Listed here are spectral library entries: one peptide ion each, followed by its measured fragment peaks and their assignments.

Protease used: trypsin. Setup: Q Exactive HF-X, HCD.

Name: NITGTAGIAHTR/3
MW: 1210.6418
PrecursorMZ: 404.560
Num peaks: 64
104.0545 656
110.0730 274 imm H
120.0825 999
127.0519 98
129.1040 376
130.0880 217
131.0831 338
141.1041 105
143.1198 405
145.0626 259
147.1147 338
155.1198 204
159.0787 302
171.1149 135
173.0581 158
174.9945 138
175.1211 375 y1
177.1044 237
183.1153 181
200.1419 979 a2
201.0715 89
218.1527 151
219.0828 100
228.1375 148 b2
234.1476 96
242.1164 99 int(TGT-18)
247.0782 110
251.0039 88
252.1119 157
260.1267 102 int(TGT)
274.1234 252
276.1698 144 y2
321.1808 164
327.6915 118 y6^2
346.1282 87
347.2080 133
355.7174 288
363.2108 142 y7^2
380.2044 80
388.1739 86
388.6808 137
413.2299 167 y3
432.2880 90
445.2000 147
445.7022 419
483.7652 88 y10-18^2
484.2681 501 y4
492.7715 93 y10^2
519.2333 108
519.7366 118
533.2900 86
534.2928 131
547.7482 116
548.2458 134
561.3338 209
597.3572 100 y5
638.3359 373
639.2946 154
640.2902 100
648.3195 101
649.3215 264
654.3761 457 y6
676.3594 659
725.4144 270 y7
How sure: high

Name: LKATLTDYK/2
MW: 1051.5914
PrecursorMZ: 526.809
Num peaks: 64
110.0730 23
120.0824 95
129.1040 999 y1-18
130.0882 45 y1-17
136.0773 92 imm Y
139.0228 36
147.1146 104 y1
159.1148 355
175.1212 69
187.1101 94
191.1203 31
197.1669 23
201.1264 19
217.0842 24
217.1398 21
219.1154 20
223.1098 18
225.1621 27 b2-17
228.1370 51
242.1891 104 b2
247.1106 25
265.1216 61
268.1681 24
288.2068 36
292.1690 29 y2-18
310.1799 370 y2
313.2272 42 b3
321.1590 20
385.0930 174
387.0898 37
390.2144 114
425.2076 42 y3
461.1724 30
461.7554 29 y8-17^2
470.2663 93 y8^2
484.2469 25
502.2596 28
503.3031 38
509.2156 18
537.2830 27
574.3394 37
589.2844 17
624.3176 91
630.3538 48
639.3425 49 y5
647.3131 19
666.3447 66
666.8165 28
667.3486 87
670.3978 53
689.3669 41
690.3530 40
704.3237 20
739.3447 104
740.3922 103 y6
743.4409 48 b7
760.4027 48
790.3592 28
793.4195 50 y7-18
811.4293 473 y7
833.3718 27
850.3777 35
868.3898 245
939.5301 33 y8
How sure: high

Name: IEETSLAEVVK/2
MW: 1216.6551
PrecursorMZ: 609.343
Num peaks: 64
102.0565 104 imm E
110.0728 233
113.0725 216
120.0824 217
129.1039 197 y1-18
130.0881 122 y1-17
136.0771 134
147.1145 256 y1
148.0623 75
157.0989 112
161.0764 265
173.1306 103
175.1209 143
185.0950 118
189.0715 460
199.1822 87
200.1415 138
201.1258 264
215.1417 999 a2
233.1675 165
243.1377 735 b2
244.1682 83
246.1849 90 y2
249.1106 227
259.0977 77
261.1626 457
288.1414 81
288.2063 210
337.2020 200
345.2527 101 y3
349.1801 76
361.2352 130
365.1977 334
372.1815 103 b3
382.1860 172
452.2309 140
462.2869 82
469.2570 124
474.3004 85 y4
513.9244 316
514.2576 137
545.3374 228 y5
548.3040 106
566.3125 163
587.3631 104
591.3137 208
592.2982 87
614.3097 106
658.4237 115 y6
678.3391 254
716.3869 160
721.8553 408
745.4531 246 y7
754.9526 89
761.3831 78
770.3833 475
846.5027 335 y8
853.4638 132
957.5211 98
975.5478 651 y9
1039.5266 137
1086.5747 80 y10-18
1104.5891 299 y10
1140.5741 84
How sure: high

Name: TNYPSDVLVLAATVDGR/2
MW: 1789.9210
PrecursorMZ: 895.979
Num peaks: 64
120.0826 165
129.1042 164
133.0877 112
136.0776 261 imm Y
147.1150 112
159.0940 77
175.1213 117 y1
187.1462 82
201.1263 132 int(TV)
215.0881 121
215.1418 83
216.1008 999 b2
219.1188 110
229.1208 167
232.1437 211 y2
244.1685 103
249.1622 85
277.1580 123
285.1600 93
300.1223 115 int(PSD)
312.1595 178
314.1594 100
330.1707 260
379.1654 195 b3
399.1939 140 int(PSDV)
444.3018 127
512.2790 119 int(PSDVL)
547.2889 132 y5
611.3496 87 int(PSDVLV)
618.3302 223 y6
689.3672 325 y7
705.4147 155
706.9000 86 y14^2
788.4341 164 y15^2
802.4515 476 y8
803.4657 127
805.4163 80
806.4252 88
875.0003 124
901.5211 340 y9
937.4669 108
938.4572 79
1005.5577 139
1014.6086 387 y10
1068.4858 78
1069.5016 107
1084.6144 248
1110.6335 87
1113.6821 139 y11
1155.6617 76
1183.5303 110
1184.5291 198
1226.6854 162
1228.7164 96 y12
1248.6831 76
1261.7091 80
1262.7220 98
1264.5459 84
1315.7299 112 y13
1346.5940 119
1347.5948 242
1363.7073 140
1412.7925 646 y14
1432.8185 104
How sure: high